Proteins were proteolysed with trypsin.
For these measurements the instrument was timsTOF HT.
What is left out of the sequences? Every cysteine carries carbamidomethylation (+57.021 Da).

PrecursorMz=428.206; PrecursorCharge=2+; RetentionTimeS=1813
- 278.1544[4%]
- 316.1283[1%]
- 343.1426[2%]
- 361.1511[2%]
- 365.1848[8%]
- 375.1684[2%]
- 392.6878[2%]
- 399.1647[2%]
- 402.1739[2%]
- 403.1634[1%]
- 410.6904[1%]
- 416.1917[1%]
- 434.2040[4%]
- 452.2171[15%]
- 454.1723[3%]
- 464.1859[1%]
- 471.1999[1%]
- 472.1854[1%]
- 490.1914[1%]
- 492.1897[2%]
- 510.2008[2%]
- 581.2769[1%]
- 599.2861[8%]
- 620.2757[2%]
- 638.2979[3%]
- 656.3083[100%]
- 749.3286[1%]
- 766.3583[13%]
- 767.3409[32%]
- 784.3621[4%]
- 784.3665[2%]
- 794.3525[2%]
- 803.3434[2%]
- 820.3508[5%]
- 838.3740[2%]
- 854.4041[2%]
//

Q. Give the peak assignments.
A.
278.1544: y2
365.1848: y3
392.6878: y7^2
434.2040: y4-H2O
452.2171: y4
581.2769: y5-H2O
599.2861: y5
638.2979: y6-H2O
656.3083: y6
766.3583: y7-H2O
767.3409: y7-NH3
784.3665: y7

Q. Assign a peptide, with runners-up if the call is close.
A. AQGFSSMK, confident

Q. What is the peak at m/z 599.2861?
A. Ion: y5. m/z: 599.2861. Corresponds to the last 5 residues (FSSMK), charge 1+.

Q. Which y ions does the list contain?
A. y2, y3, y4, y5, y6 and y7.